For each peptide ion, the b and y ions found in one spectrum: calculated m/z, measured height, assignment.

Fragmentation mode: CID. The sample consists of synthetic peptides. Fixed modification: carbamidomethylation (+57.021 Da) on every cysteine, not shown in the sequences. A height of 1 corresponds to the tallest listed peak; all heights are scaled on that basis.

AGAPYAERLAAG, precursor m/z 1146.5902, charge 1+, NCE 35
1) (460.2191,0.07) <b5>
2) (487.2987,0.57) <y5>
3) (531.2562,0.11) <b6>
4) (616.3413,0.08) <y6>
5) (660.2988,0.10) <b7>
6) (687.3784,0.15) <y7>
7) (816.3999,1.00) <b8>
8) (850.4418,0.07) <y8>
9) (929.4839,0.23) <b9>
10) (947.4945,0.47) <y9>
11) (1000.5211,0.37) <b10>
12) (1018.5316,0.37) <y10>
13) (1071.5582,0.74) <b11>
14) (1075.5531,0.06) <y11>

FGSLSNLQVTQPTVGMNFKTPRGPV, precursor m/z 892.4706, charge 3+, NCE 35
1) (292.1292,0.02) <b3>
2) (428.2616,0.01) <y4>
3) (492.2453,0.02) <b5>
4) (508.2878,0.02) <y9++>
5) (525.3143,0.10) <y5>
6) (602.3188,0.14) <y11++>
7) (606.2882,0.03) <b6>
8) (626.3621,0.09) <y6>
9) (651.8530,0.04) <y12++>
10) (702.3768,0.16) <y13++>
11) (719.3723,0.07) <b7>
12) (750.9032,0.65) <y14++>
13) (754.4570,0.04) <y7>
14) (814.9325,0.16) <y15++>
15) (847.4308,0.08) <b8>
16) (865.4564,0.90) <y16++>
17) (901.5254,0.02) <y8>
18) (914.9905,0.66) <y17++>
19) (946.4993,0.06) <b9>
20) (979.0198,1.00) <y18++>
21) (1015.5684,0.02) <y9>
22) (1025.5249,0.01) <b19++>
23) (1035.5619,0.31) <y19++>
24) (1047.5470,0.02) <b10>
25) (1076.0488,0.02) <b20++>
26) (1092.5834,0.31) <y20++>
27) (1124.5752,0.01) <b21++>
28) (1136.0994,0.58) <y21++>
29) (1175.6055,0.08) <b11>
30) (1192.6414,0.03) <y22++>
31) (1203.6302,0.06) <y11>
32) (1264.6681,0.04) <y24++>
33) (1500.7992,0.02) <y14>

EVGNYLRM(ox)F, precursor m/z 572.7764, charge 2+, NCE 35
1) (166.0863,0.07) <y1>
2) (229.1183,0.05) <b2>
3) (313.1216,0.17) <y2>
4) (373.1887,0.01) <y5++>
5) (400.1827,0.02) <b4>
6) (416.7192,0.04) <b7++>
7) (430.2102,0.03) <y6++>
8) (458.7209,0.20) <y7++>
9) (469.2228,0.63) <y3>
10) (490.2369,0.31) <b8++>
11) (508.2551,0.05) <y8++>
12) (563.2460,1.00) <b5>
13) (582.3068,0.48) <y4>
14) (676.3301,0.04) <b6>
15) (745.3702,0.27) <y5>
16) (832.4312,0.07) <b7>
17) (859.4131,0.04) <y6>
18) (916.4346,0.21) <y7>
19) (979.4666,0.08) <b8>
20) (1015.5030,0.01) <y8>

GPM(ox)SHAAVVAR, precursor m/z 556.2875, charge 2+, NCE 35
1) (175.1190,0.07) <y1>
2) (246.1561,0.13) <y2>
3) (299.1261,0.01) <b6++>
4) (302.1169,0.05) <b3>
5) (345.2245,0.37) <y3>
6) (362.2166,0.08) <y7++>
7) (389.1489,0.12) <b4>
8) (405.7327,0.16) <y8++>
9) (433.7131,0.06) <b9++>
10) (444.2929,0.26) <y4>
11) (469.2317,0.02) <b10++>
12) (479.2504,0.42) <y9++>
13) (515.3300,1.00) <y5>
14) (526.2078,0.46) <b5>
15) (527.7767,0.41) <y10++>
16) (586.3671,0.95) <y6>
17) (597.2449,0.22) <b6>
18) (668.2820,0.14) <b7>
19) (723.4260,0.84) <y7>
20) (767.3505,0.24) <b8>
21) (810.4581,0.79) <y8>
22) (866.4189,0.17) <b9>
23) (937.4560,0.15) <b10>
24) (957.4935,0.15) <y9>

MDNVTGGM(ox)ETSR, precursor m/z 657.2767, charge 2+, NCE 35
1) (247.0747,0.03) <b2>
2) (262.1510,0.03) <y2>
3) (361.1176,0.12) <b3>
4) (363.1987,0.03) <y3>
5) (460.1860,0.22) <b4>
6) (492.2412,0.05) <y4>
7) (534.2429,0.08) <y10++>
8) (561.2337,0.14) <b5>
9) (591.7564,0.03) <y11++>
10) (618.2552,0.03) <b6>
11) (639.2767,0.17) <y5>
12) (696.2981,0.12) <y6>
13) (753.3196,0.54) <y7>
14) (822.3121,0.02) <b8>
15) (854.3672,1.00) <y8>
16) (951.3546,0.03) <b9>
17) (953.4357,0.08) <y9>
18) (1052.4023,0.03) <b10>
19) (1067.4786,0.04) <y10>
20) (1139.4343,0.01) <b11>
21) (1182.5055,0.01) <y11>

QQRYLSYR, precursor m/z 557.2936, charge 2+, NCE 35
1) (175.1190,0.63) <y1>
2) (257.1244,0.04) <b2>
3) (269.6528,0.05) <y4++>
4) (288.6481,0.03) <b4++>
5) (338.1823,0.30) <y2>
6) (345.1901,0.04) <b5++>
7) (351.1845,0.02) <y5++>
8) (388.7061,0.03) <b6++>
9) (413.2256,0.18) <b3>
10) (425.2143,1.00) <y3>
11) (429.2350,0.30) <y6++>
12) (470.2378,0.19) <b7++>
13) (493.2643,0.43) <y7++>
14) (538.2984,0.69) <y4>
15) (576.2889,0.09) <b4>
16) (689.3729,0.28) <b5>
17) (701.3617,0.90) <y5>
18) (776.4050,0.29) <b6>
19) (857.4628,0.06) <y6>
20) (939.4683,0.82) <b7>
21) (985.5214,0.05) <y7>